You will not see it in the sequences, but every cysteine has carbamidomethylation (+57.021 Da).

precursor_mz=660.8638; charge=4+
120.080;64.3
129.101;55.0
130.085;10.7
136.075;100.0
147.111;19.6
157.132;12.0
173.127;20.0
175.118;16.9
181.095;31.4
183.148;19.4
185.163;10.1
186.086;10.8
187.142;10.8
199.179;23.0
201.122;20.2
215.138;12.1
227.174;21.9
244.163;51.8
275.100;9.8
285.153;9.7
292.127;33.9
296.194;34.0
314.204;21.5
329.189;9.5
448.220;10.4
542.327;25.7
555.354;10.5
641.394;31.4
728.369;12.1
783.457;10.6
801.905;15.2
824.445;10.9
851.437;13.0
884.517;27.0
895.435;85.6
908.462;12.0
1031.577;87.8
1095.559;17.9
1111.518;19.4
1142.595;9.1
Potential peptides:
- IKIEPNEPGKGYEFVNAIVGGAIPK (prob. 90%)
Modifications: none | Monoisotopic mass: 2639.4323 Da | Mass error: -2.3 ppm | Matched intensity: 44% | Bond coverage: 10 of 24 | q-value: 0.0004 | Neutral mass: 2639.426 Da | Order not fixed by the main ion series: I1-E7, P8-E13, A17-I18, G20-A22
Assigned peaks: {"immonium F": 120.080, "y1-H2O": 129.101, "y1-NH3": 130.085, "immonium Y": 136.075, "y1": 147.111, "internal GGA": 186.086, "y2": 244.163, "internal VNA": 285.153, "y6": 542.327, "y7": 641.394, "b13++": 728.369, "b14++": 801.905, "b7": 824.445, "b15++": 851.437, "b16++": 908.462, "b22++": 1142.595}
Another precursor seems to contribute: YQFTDILLGPR [z=2] - y1 175.118, b2 292.127, y3 329.189, y5 555.354, y8 884.517, y9 1031.577

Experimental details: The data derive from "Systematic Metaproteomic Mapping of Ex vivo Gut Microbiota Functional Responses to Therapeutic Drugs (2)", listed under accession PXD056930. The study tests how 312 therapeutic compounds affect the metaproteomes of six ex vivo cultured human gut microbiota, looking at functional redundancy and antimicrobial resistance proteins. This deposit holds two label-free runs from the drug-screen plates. Recorded for this sample: organism: human gut metagenome; material: feces (ex vivo cultured gut microbiota). Cleavage enzyme: trypsin. Peptides were fragmented with HCD and the spectra were recorded on Orbitrap Exploris 480.